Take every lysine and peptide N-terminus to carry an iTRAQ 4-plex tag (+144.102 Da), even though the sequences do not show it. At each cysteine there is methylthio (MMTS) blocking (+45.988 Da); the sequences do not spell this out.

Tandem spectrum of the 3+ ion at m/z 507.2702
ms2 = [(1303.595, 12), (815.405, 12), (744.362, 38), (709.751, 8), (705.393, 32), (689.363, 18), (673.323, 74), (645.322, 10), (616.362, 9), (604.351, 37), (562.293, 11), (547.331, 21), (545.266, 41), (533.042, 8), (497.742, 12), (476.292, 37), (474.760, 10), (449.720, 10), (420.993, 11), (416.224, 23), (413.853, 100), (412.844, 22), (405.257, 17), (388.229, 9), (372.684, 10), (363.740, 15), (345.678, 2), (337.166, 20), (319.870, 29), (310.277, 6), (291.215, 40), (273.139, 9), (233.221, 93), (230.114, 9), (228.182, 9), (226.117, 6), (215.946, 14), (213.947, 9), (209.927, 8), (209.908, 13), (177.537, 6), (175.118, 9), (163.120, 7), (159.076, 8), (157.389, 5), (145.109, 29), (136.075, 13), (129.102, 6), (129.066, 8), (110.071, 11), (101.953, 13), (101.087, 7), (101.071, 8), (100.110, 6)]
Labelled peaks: 291.215 is y1 +K; 405.257 is y2 +N; 476.292 is y3 +A; 547.331 is y4 +A; 604.351 is y5 +G; 705.393 is y6 +T; 416.224 is b3 +EAA; 545.266 is b4 +E; 673.323 is b5 +Q; 744.362 is b6 +A; 815.405 is b7 +A; 388.229 is a3; 230.114 is internal ATG; 101.071 is immonium Q; 145.109 is cleaved tag
Candidate sequences: {"EAAEQAATGAANK": 0.99}
Modified residues: only the fixed ones; Formula: C57[13C]6H106N18[15N]2O23; Calculated monoisotopic mass: 1518.7882 Da; Explained intensity: 42%; Bonds covered: 10 of 12; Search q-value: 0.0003; Precursor neutral mass: 1518.789 Da; Order taken from the database: E1-A3

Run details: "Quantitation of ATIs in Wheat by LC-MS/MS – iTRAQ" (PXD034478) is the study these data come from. The study's record names Triticum aestivum and Triticum turgidum subsp. durum. Amylase/trypsin inhibitors (ATIs) were silenced in common wheat (Bobwhite, by RNAi) and durum wheat (Svevo, by CRISPR-Cas9 editing), and controls and silenced lines were compared by several LC-MS/MS quantitation approaches. In this iTRAQ dataset each durum or common wheat repetition combined the control cultivar (two channels) and one silenced line (two channels) in a 4-plex, fractionated into 12 high-pH fractions. Sample details: material: wholemeal flour (grain); extract: total extractable protein (50% 1-propanol, Tris-HCl, DTT), tryptic peptides; itraq mix: control cultivar (114, 116) and ATI-silenced line (115, 117). Proteolysis: trypsin. Instrument used: Q Exactive HF.